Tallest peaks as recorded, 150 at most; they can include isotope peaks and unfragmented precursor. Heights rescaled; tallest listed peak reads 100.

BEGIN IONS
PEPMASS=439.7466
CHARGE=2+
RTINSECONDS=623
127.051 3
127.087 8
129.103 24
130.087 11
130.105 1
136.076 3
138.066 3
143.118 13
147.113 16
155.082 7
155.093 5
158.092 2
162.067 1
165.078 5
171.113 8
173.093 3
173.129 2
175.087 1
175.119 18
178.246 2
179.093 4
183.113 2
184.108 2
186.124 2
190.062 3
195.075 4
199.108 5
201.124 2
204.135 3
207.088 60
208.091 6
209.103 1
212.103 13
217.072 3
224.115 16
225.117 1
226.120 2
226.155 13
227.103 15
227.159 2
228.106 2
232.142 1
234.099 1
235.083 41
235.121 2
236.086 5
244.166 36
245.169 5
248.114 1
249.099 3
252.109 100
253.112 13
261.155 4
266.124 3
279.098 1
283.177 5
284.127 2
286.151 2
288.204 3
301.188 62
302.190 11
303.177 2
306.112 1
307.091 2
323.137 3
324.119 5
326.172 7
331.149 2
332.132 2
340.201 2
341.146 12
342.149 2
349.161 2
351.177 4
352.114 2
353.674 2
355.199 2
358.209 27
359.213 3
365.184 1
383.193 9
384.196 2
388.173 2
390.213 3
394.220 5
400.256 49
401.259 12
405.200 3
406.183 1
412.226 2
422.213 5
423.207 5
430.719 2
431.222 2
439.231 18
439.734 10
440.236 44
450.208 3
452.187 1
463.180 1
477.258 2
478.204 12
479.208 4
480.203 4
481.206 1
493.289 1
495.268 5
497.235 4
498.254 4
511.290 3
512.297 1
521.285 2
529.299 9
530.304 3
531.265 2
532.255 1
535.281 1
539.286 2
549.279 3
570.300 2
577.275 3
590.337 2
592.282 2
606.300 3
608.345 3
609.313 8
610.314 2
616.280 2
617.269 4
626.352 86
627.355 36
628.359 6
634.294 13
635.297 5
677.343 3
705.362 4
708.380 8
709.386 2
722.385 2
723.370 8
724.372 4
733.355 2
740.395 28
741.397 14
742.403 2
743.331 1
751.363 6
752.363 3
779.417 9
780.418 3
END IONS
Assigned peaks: 147.11 = y1 +K | 204.14 = y2 +G | 261.16 = y3 +G | 358.21 = y4 +P | 495.27 = y5 +H | 609.31 = y6 +N | 708.38 = y7 +V | 779.42 = y8 +A | 390.21 = y8 2+ | 171.11 = b2 +VA | 521.29 = b5 +VNH | 129.10 = y1-H2O | 130.09 = y1-NH3 | 186.12 = y2-H2O | 340.20 = y4-H2O | 592.28 = y6-NH3 | 143.12 = a2 | 493.29 = a5 | 130.11 = y1-H2O 13C | 359.21 = y4 13C | 610.31 = y6 13C | 709.39 = y7 13C | 780.42 = y8 13C
Peptide: VAVNHPGGK
Estimated confidence: 90%
Not ruled out: none in contention
Modified residues: none | Error: +1.9 ppm | Intensity explained: 13% | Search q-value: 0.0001 | Observed mass: 877.479 Da | Order not fixed by the main ion series: none
Apparently also in the isolation window: HNPEVGPK/2 at m/z 439.23, with 244.17 = y2 | 252.11 = b2 | 301.19 = y3 | 349.16 = b3 | 400.26 = y4 | 478.20 = b4 | 529.30 = y5 | 577.28 = b5 | 626.35 = y6 | 634.29 = b6 | 740.40 = y7

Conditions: The sample under study is from Moorella thermoacetica ATCC 39073. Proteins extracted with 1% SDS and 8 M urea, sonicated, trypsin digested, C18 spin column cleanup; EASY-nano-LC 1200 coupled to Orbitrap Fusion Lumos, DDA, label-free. The sample: strain: ATCC 39073. Enzymatic digestion was performed using trypsin. These are HCD spectra acquired on Orbitrap Fusion Lumos.